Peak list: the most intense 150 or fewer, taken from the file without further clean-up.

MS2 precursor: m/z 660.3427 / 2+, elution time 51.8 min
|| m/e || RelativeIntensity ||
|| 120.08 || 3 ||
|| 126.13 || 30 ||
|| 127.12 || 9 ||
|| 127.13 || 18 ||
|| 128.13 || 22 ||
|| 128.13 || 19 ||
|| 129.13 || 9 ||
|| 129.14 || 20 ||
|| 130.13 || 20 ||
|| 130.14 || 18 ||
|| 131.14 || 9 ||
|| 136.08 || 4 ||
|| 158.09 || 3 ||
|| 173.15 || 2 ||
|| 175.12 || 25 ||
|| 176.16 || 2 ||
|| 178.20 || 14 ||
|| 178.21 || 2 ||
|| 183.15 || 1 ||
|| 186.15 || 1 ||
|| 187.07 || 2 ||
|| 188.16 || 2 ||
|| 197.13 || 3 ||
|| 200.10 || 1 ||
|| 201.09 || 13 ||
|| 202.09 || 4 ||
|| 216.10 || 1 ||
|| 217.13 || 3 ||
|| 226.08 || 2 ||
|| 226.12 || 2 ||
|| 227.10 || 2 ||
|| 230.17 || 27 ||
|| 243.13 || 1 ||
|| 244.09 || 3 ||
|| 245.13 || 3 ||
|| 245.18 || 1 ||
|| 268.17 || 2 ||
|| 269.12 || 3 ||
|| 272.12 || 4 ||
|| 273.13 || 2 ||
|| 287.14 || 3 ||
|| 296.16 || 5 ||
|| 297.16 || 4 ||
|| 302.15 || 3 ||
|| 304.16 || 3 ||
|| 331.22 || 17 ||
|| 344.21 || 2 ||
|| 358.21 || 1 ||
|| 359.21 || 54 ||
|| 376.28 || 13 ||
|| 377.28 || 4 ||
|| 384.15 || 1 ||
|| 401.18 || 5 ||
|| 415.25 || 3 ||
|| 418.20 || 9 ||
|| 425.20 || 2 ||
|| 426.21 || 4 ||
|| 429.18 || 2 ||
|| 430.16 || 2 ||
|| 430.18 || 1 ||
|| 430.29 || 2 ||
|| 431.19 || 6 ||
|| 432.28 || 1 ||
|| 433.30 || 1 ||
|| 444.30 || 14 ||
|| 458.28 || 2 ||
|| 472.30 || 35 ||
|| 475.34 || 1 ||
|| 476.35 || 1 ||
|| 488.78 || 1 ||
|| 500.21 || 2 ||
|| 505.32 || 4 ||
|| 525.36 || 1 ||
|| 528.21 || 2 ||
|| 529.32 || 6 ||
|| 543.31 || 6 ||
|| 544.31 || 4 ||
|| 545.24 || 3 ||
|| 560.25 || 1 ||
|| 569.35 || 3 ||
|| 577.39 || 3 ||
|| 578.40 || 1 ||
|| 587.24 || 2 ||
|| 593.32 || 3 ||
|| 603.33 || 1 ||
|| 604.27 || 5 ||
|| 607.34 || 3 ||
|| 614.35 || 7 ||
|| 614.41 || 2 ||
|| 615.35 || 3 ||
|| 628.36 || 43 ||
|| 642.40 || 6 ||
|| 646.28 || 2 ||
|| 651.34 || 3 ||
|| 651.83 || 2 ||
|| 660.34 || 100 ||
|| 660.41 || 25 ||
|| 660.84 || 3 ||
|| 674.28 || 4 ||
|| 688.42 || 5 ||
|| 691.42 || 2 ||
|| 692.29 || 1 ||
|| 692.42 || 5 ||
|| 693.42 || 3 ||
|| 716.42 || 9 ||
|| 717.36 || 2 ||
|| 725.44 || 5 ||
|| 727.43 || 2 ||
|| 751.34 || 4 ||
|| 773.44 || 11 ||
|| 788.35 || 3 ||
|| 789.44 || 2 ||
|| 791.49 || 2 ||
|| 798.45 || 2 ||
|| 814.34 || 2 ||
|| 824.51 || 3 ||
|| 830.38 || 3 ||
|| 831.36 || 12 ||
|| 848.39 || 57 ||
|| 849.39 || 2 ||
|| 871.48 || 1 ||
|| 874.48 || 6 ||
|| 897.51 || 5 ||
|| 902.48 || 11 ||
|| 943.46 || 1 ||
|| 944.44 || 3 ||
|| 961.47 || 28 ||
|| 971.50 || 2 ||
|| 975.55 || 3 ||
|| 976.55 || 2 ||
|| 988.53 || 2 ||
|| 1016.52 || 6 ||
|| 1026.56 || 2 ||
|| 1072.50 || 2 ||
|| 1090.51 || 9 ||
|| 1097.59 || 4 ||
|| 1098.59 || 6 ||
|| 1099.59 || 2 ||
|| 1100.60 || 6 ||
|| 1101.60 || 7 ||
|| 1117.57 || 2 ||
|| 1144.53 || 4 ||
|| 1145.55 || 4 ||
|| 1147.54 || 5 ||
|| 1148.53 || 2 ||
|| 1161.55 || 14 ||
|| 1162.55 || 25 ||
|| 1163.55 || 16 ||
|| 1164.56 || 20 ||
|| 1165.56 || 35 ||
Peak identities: 120.08 is immonium F, 126.13 is reporter ion, 127.12 is reporter ion, 127.13 is reporter ion, 128.13 is reporter ion, 128.13 is reporter ion, 129.13 is reporter ion, 129.14 is reporter ion, 130.13 is reporter ion, 130.14 is reporter ion, 131.14 is reporter ion, 158.09 is y1-NH3, 175.12 is y1, 187.07 is int(GE), 216.10 is int(EN-CO), 217.13 is int(PF-CO), 226.08 is int(EN-H2O), 230.17 is intact tag, 244.09 is int(EN), 245.13 is int(PF), 287.14 is y2-NH3, 302.15 is int(PFG), 304.16 is y2, 331.22 is a1, 358.21 is int(IPF), 359.21 is b1, 401.18 is y3-NH3, 418.20 is y3, 430.16 is int(GENE), 431.19 is int(PFGE), 444.30 is a2, 472.30 is b2, 545.24 is int(PFGEN), 569.35 is b3, 587.24 is y5-NH3, 604.27 is y5, 651.34 is p-H2O++, 651.83 is p-NH3++, 660.34 is p++, 660.84 is p++ 13C, 674.28 is int(PFGENE), 688.42 is a4, 716.42 is b4, 751.34 is y6, 773.44 is b5, 830.38 is y7-H2O, 831.36 is y7-NH3, 848.39 is y7, 849.39 is y7 13C, 874.48 is a6, 902.48 is b6, 943.46 is y8-H2O, 944.44 is y8-NH3, 961.47 is y8, 988.53 is a7, 1016.52 is b7
Candidate peptides:
1. [TMT6plex]-EIPFGENER (99%)
Mods: a TMT 6/10/11-plex tag on the N-terminus | Calculated mass: 1318.6720 Da | Explained intensity: 60% | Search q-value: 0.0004 | Organism: Mus musculus | Measured neutral mass: 1318.671 Da | Order not fixed by the main ion series: none

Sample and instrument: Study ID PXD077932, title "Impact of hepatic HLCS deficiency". Organism: Mus musculus. Conditions of this sample: run type: fraction series; material: liver; genotype: Hlcs floxed; time: 24 h fasted; tmt mix: eGFP-injected control and iCre-injected Hlcs liver knockout; fraction: 21. The protein sample was treated with trypsin for digestion. Which instrument and fragmentation? Orbitrap Fusion Lumos and HCD.